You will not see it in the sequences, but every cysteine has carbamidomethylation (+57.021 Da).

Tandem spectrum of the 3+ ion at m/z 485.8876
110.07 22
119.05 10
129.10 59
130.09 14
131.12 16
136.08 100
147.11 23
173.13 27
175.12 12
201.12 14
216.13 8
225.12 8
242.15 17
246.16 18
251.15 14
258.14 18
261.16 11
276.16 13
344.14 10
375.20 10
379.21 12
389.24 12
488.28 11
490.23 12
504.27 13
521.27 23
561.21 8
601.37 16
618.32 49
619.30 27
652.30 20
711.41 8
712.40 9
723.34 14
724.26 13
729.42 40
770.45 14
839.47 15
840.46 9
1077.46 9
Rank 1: YSKDDDLDDLEK 99%
PTMs: none
Bonds covered: 6 of 11
Neutral mass: 1454.641 Da
Annotated peaks: y1-H2O (129.10); y1-NH3 (130.09); immonium Y (136.08); y1 (147.11); y2-H2O (258.14); y2 (276.16); internal DDL (344.14); y3 (389.24); y4 (504.27); y5 (619.30); y9 (1077.46)

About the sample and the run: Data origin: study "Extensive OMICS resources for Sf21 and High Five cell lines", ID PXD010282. The study's record names Spodoptera frugiperda and Trichoplusia ni. Recorded for this sample: strain: Sf21; material: cells; extract: tryptic peptides, high pH reversed-phase prefractionated; method: MaxQuant Andromeda peak list, HCD FTMS. Protein cleavage by trypsin. Charge deconvolution was applied to those fragments whose charge was readable.